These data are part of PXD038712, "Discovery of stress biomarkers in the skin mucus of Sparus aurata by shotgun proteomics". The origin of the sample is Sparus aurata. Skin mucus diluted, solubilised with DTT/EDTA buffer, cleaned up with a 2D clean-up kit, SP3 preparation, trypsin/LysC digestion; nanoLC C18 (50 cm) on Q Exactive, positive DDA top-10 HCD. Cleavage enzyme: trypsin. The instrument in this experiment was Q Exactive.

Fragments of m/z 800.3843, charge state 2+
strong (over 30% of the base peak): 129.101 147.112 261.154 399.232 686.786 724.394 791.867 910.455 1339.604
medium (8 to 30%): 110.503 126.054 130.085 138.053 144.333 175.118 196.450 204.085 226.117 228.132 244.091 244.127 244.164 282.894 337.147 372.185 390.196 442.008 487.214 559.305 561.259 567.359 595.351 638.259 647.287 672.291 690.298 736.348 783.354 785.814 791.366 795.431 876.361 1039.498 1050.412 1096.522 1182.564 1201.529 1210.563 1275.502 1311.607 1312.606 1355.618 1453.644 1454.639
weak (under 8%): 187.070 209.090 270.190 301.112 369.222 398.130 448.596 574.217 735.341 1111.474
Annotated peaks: y1 (147.112), y2 (261.154), y3 (390.196), y5 (561.259), y6 (690.298), y8 (876.361), y11 (1201.529), b2 (270.190), b3 (399.232), b5 (595.351), b6 (724.394), b7 (795.431), b8 (910.455), b9 (1039.498), b10 (1096.522), b11 (1210.563), b12 (1339.604), b13 (1453.644), y1-18 (129.101), y1-17 (130.085), y2-17 (244.127), y3-18 (372.185), y4-17 (487.214), y6-18 (672.291), a5 (567.359), a11 (1182.564), a12 (1311.607), precursor-17(2+) (791.867), int(AD) (187.070), int(NE) (244.091), int(EGN) (301.112), a12 isotope (1312.606), b13 isotope (1454.639)
Peptide candidates:
1. RLEPVEADEGNENK [99%]
Matched intensity: 67%
Cleavages seen: 11 of 13
Source protein: deoxyhypusine synthase (DHPS, A0A671WRX9)
Position in protein: 69-82
Organism: Sparus aurata
Residues the ladder does not order: R1-L2, P4-V5